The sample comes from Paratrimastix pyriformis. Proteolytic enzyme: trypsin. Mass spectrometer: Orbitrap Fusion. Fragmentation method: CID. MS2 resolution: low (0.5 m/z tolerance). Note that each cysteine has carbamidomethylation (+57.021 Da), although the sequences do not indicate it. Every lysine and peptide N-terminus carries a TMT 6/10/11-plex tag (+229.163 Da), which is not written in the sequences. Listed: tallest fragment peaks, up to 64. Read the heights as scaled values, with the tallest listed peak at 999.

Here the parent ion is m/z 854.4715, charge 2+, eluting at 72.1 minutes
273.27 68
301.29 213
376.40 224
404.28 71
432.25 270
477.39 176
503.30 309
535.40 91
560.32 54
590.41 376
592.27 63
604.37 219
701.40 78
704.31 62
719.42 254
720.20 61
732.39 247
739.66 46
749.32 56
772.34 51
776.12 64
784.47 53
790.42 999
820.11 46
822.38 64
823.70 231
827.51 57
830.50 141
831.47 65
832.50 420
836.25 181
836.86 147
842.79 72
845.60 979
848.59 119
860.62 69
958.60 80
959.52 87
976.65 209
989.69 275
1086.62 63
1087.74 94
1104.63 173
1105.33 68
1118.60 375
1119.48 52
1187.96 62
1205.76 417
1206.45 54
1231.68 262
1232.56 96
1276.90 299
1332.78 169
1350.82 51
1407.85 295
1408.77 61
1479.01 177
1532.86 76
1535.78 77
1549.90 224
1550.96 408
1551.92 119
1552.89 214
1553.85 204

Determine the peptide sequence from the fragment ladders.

Precursor m/z 854.4715 at 2+ works out to 1706.928 Da neutral mass.

y fragments, read from the C-terminus, starting with one water and one proton (19.018):
y1 376.40: +357.38 = K(+229.16)
y2 477.39: +100.99 = T
y3 590.41: +113.02 = L/I
y4 719.42: +129.01 = E
y5 848.59: +129.17 = E
y6 976.65: +128.06 = Q
y7 1104.63: +127.98 = Q
y8 1205.76: +101.13 = T
y9 1276.90: +71.14 = A
y10 1407.85: +130.95 = M
From the last y ion up to MH+: 300.09 = A with the terminal +229.16

b ions in order from the N-terminus, measured from a proton (1.007):
b1 301.29: +300.28 = A with the terminal +229.16
b2 432.25: +130.96 = M
b3 503.30: +71.05 = A
b4 604.37: +101.07 = T
b5 732.39: +128.02 = Q
b6 860.62: +128.23 = Q
b7 989.69: +129.07 = E
b8 1118.60: +128.91 = E
b9 1231.68: +113.08 = L/I
b10 1332.78: +101.10 = T
Step from the last b ion to MH+ less water: 357.15 = K(+229.16)

So the match is AMATQQEELTK, and its mass works out to 1706.928 Da. Caveat: nothing in these steps tells L from I.

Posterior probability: 99%
Identified fragments: {"y1": 376.40, "y2": 477.39, "y3": 590.41, "y4": 719.42, "y5": 848.59, "y6": 976.65, "y7": 1104.63, "y8": 1205.76, "y9": 1276.90, "y10": 1407.85, "b1": 301.29, "b2": 432.25, "b3": 503.30, "b4": 604.37, "b5": 732.39, "b6": 860.62, "b7": 989.69, "b8": 1118.60, "b9": 1231.68, "b10": 1332.78, "y4-H2O": 701.40, "y5-H2O": 830.50, "y6-H2O": 958.60, "y6-NH3": 959.52, "y7-H2O": 1086.62, "a1": 273.27, "a2": 404.28, "a6": 832.50, "precursor-H2O(2+)": 845.60, "b8 iso1": 1119.48, "b9 iso1": 1232.56, "y10 iso1": 1408.77}